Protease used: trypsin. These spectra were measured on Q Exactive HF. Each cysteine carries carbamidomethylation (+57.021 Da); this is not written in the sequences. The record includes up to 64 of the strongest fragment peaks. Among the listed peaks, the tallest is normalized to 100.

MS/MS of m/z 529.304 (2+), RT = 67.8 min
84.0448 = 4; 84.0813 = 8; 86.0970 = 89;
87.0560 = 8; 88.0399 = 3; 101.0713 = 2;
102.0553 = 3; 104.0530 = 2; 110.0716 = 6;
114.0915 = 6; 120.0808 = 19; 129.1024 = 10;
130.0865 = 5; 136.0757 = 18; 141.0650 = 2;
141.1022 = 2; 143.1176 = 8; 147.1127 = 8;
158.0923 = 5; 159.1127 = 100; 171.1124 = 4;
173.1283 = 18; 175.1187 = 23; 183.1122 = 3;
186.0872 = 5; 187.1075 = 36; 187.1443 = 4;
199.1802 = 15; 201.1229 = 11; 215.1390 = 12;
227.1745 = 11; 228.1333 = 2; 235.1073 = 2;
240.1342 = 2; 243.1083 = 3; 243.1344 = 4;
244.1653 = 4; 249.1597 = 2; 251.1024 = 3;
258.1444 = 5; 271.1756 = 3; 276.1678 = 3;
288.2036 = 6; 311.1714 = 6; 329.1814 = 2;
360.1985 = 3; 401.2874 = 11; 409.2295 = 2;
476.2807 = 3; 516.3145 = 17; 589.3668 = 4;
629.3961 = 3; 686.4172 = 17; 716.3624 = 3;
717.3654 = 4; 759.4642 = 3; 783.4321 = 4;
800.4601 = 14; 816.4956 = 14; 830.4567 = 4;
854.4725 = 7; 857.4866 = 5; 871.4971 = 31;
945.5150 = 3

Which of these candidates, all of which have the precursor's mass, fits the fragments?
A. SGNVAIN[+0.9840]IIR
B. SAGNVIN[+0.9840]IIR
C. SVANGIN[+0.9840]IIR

Chosen: C (SVANGIN[+0.9840]IIR).

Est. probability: 99%
Annotation: a2+ (159.11); immonium L/I (86.10); b2+ (187.11); y8+ (871.50); y1+ (175.12); y6+ (686.42); y4+ (516.31); int(II-CO) (199.18); y7+ (800.46); int(II) (227.17); y3+ (401.29); immonium N (87.06); int(VA-CO) (143.12); y8-NH3+ (854.47); y2+ (288.20); int(AN) (186.09); y1-NH3+ (158.09); b3+ (258.14); y7-NH3+ (783.43); int(VA) (171.11); int(ANG) (243.11); y5+ (629.40); y2-NH3+ (271.18); b3-H2O+ (240.13)